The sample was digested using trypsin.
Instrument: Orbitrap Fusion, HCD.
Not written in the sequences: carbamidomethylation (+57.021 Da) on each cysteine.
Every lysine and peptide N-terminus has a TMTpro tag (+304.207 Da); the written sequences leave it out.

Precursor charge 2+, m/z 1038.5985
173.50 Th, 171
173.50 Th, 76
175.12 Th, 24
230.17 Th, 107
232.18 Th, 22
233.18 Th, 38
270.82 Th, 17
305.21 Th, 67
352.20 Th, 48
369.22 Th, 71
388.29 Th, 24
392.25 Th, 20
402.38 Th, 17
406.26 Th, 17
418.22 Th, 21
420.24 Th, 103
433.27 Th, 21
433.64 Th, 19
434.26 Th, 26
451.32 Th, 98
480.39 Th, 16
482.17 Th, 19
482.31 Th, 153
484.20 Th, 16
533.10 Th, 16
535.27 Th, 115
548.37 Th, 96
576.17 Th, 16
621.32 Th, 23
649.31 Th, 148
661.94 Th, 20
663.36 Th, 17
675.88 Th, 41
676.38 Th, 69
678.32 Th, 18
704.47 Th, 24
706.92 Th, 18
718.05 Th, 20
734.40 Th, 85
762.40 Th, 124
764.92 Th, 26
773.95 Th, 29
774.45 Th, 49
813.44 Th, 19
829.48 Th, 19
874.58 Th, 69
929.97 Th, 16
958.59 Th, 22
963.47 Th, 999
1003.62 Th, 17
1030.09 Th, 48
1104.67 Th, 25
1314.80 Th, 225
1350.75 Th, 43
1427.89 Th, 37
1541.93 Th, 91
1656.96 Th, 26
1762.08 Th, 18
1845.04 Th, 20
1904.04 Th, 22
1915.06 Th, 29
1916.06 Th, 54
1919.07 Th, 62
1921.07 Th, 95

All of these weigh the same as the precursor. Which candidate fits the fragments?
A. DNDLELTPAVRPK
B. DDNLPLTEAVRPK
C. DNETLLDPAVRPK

Selected: B, DDNLPLTEAVRPK. Match counts for b and y ions: 12 for A, 16 for B and 8 for C.

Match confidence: 99%
Fragment ions: 1314.80 (y9) | 649.31 (b3) | 762.40 (b4) | 535.27 (b2) | 420.24 (b1) | 451.32 (y1) | 548.37 (y2) | 1541.93 (y11) | 734.40 (a4) | 874.58 (y5) | 305.21 (cleaved tag) | 1030.09 (prec-17^2) | 1427.89 (y10) | 764.92 (b11^2) | 1656.96 (y12) | 1104.67 (y7) | 704.47 (y3) | 621.32 (a3) | 392.25 (a1) | 813.44 (b12^2) | 1003.62 (y6)